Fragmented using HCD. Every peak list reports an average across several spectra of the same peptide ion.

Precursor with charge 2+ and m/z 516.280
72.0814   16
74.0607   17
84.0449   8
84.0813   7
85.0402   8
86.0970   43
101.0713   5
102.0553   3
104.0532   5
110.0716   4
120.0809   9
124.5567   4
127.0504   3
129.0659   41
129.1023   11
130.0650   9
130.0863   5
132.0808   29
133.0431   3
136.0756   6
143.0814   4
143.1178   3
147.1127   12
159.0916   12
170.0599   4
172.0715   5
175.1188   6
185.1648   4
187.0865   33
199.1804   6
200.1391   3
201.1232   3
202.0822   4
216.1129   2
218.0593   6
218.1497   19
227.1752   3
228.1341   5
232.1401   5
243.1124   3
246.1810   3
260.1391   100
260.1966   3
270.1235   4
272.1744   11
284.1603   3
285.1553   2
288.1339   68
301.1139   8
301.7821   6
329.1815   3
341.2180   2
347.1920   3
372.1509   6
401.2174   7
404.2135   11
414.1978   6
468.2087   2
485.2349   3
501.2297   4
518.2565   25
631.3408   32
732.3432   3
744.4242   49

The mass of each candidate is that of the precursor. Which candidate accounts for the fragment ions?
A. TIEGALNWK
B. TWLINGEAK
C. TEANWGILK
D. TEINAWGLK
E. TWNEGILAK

B, that is, TWLINGEAK.

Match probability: 0.99
Labelled peaks: [(74.06, "a1"), (84.04, "imm E-H2O"), (84.08, "imm K-NH3"), (86.10, "imm L/I"), (102.06, "imm E"), (129.10, "y1-H2O"), (130.09, "y1-NH3"), (147.11, "y1"), (159.09, "imm W"), (172.07, "NG internal"), (199.18, "LI-CO internal"), (200.14, "y2-H2O"), (201.12, "y2-NH3"), (218.15, "y2"), (227.18, "LI internal"), (228.13, "IN internal"), (260.14, "a2"), (270.12, "b2-H2O"), (285.16, "ING internal"), (288.13, "b2"), (301.11, "NGE internal"), (329.18, "y3-H2O"), (341.22, "LIN internal"), (347.19, "y3"), (372.15, "NGEA internal"), (401.22, "b3"), (404.21, "y4"), (414.20, "INGE internal"), (501.23, "y5-NH3"), (518.26, "y5"), (631.34, "y6"), (744.42, "y7")]